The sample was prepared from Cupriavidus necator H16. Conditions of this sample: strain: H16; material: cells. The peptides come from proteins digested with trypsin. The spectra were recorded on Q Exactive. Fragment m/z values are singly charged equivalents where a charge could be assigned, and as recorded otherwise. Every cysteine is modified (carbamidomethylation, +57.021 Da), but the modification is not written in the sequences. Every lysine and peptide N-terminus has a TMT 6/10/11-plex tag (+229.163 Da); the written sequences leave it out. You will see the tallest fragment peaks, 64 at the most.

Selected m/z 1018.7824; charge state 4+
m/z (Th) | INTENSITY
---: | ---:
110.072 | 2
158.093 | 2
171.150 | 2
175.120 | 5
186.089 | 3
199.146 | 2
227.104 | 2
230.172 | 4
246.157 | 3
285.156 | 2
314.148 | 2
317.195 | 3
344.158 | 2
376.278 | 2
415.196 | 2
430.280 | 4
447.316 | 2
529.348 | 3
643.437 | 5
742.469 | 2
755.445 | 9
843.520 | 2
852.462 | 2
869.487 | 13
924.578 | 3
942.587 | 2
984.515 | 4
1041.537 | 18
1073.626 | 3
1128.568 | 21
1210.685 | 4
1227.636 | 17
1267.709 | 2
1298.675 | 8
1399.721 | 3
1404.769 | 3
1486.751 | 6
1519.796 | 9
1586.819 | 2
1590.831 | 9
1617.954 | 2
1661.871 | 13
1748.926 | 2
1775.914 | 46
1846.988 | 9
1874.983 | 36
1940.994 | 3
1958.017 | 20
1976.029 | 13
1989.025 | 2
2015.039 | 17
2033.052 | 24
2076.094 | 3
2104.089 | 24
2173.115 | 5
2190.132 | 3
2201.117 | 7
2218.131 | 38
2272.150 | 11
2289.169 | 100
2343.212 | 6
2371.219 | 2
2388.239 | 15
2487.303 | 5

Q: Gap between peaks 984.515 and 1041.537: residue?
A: Between the peaks lies a gap of 57.022, matching glycine (G), for which the residue mass is 57.021.

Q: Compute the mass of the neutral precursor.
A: Take the m/z, subtract 1.00728, multiply what remains by 4, and you get 4071.100 Da.

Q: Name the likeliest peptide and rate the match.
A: LASLGATVMHGHDAANVTGANAVVVSTAVSGDNPEVLAAR (99%)

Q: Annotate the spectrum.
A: y1 175.120, y2 246.157, y3 317.195, y4 430.280, y5 529.348, y7 755.445, y8 869.487, y9 984.515, y10 1041.537, y11 1128.568, y12 1227.636, y13 1298.675, y14 1399.721, y15 1486.751, b6 742.469, b7 843.520, b8 942.587, b9 1073.626, b10 1210.685, b11 1267.709, b12 1404.769, b13 1519.796, b14 1590.831, b15 1661.871, b16 1775.914, b17 1874.983, b18 1976.029, b19 2033.052, b20 2104.089, b21 2218.131, b22 2289.169, b23 2388.239, b24 2487.303, y1-NH3 158.093, y8-NH3 852.462, b8-H2O 924.578, b18-H2O 1958.017, b19-H2O 2015.039, b21-NH3 2201.117, b22-NH3 2272.150, b23-NH3 2371.219, b39-NH3++ 1940.994, a17 1846.988, a20 2076.094, a21 2190.132, int VV-CO 171.150, int AN 186.089, int VV 199.146, int PE 227.104, int ANV 285.156, int GANA 314.148, int TGAN 344.158, Imm-H 110.072, whole tag 230.172

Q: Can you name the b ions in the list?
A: b6, b7, b8, b9, b10, b11, b12, b13, b14, b15, b16, b17, b18, b19, b20, b21, b22, b23 and b24.

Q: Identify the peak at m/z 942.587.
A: You are looking at b8 at m/z 942.587, which corresponds to the first 8 residues (LASLGATV), charge 1+.